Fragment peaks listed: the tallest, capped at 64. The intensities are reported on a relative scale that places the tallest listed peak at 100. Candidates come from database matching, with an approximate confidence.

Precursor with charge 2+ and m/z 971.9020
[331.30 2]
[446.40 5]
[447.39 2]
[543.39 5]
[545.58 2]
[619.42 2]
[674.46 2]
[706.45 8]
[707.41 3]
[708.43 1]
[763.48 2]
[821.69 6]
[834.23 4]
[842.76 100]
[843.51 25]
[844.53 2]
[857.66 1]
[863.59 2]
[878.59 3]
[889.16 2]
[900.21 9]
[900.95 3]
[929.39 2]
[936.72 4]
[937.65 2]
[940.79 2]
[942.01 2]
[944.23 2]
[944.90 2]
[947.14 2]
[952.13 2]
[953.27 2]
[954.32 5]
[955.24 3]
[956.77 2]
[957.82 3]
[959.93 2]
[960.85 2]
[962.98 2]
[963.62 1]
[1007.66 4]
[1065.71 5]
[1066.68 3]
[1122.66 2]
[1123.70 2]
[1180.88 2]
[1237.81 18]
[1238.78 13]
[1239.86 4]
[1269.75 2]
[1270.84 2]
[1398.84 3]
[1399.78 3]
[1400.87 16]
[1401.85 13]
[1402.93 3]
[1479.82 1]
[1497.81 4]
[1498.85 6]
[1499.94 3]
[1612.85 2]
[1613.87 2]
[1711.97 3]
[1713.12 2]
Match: SGDPGEYGDEDFEVDVGR, 0.99
PTMs: none
Formula: C81H115N21O35
Precursor mass error: +1.5 ppm
Matched intensity: 70%
Bonds covered: 12 of 17
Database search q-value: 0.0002
Order not shown by the fragments: S1-G2, P4-E6, G8-D9, G17-R18
Peaks accounted for: y4 (446.40), b6 (543.39), y5 (545.58), y6 (674.46), b7 (706.45), b7 iso1 (707.41), y7 (821.69), y15^2 (842.76), b9 (878.59), y16^2 (900.21), y8 (936.72), y8 iso1 (937.65), b10 (1007.66), y9 (1065.71), y9 iso1 (1066.68), b11 (1122.66), y11 (1237.81), y11 iso1 (1238.78), b12 (1269.75), b13 (1398.84), b13 iso1 (1399.78), y12 (1400.87), y12 iso1 (1401.85), b14-H2O (1479.82), b14 (1497.81), b15 (1612.85), b15 iso1 (1613.87), b16 (1711.97), b16 iso1 (1713.12)

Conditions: Derived from Selaginella moellendorffii. The proteins were cleaved with trypsin. Spectra from Orbitrap Fusion Lumos. Low-resolution MS/MS; allow 0.5 m/z on fragment masses.